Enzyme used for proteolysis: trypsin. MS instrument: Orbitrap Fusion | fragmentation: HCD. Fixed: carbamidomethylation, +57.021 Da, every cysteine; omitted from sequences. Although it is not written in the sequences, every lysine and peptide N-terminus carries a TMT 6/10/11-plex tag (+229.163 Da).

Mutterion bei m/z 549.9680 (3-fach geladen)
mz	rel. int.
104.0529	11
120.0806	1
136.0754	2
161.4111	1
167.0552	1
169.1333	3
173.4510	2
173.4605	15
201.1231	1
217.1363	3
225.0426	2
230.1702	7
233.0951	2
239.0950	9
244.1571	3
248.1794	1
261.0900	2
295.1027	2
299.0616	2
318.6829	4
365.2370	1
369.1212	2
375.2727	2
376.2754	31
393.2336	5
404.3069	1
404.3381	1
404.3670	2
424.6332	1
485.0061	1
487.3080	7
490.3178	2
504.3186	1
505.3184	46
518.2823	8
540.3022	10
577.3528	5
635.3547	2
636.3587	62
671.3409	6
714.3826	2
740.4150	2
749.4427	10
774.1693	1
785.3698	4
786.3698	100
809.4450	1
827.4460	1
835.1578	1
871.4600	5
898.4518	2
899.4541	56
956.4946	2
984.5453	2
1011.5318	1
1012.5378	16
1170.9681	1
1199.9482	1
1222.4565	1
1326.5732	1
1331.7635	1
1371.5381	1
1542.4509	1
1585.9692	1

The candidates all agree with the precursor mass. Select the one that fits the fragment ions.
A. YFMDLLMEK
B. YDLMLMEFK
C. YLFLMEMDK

Answer: A

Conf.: 0.99
Assigned peaks:
- M immonium, 104.0529
- F immonium, 120.0806
- Y immonium, 136.0754
- whole tag, 230.1702
- int ME-28, 233.0951
- y2-18^2, 244.1571
- int ME, 261.0900
- y3^2, 318.6829
- a1, 365.2370
- y1, 376.2754
- b1, 393.2336
- y2-18, 487.3080
- y2, 505.3184
- b2, 540.3022
- y3, 636.3587
- b3, 671.3409
- y4, 749.4427
- b4, 786.3698
- a5, 871.4600
- b5, 899.4541
- a6, 984.5453
- b6, 1012.5378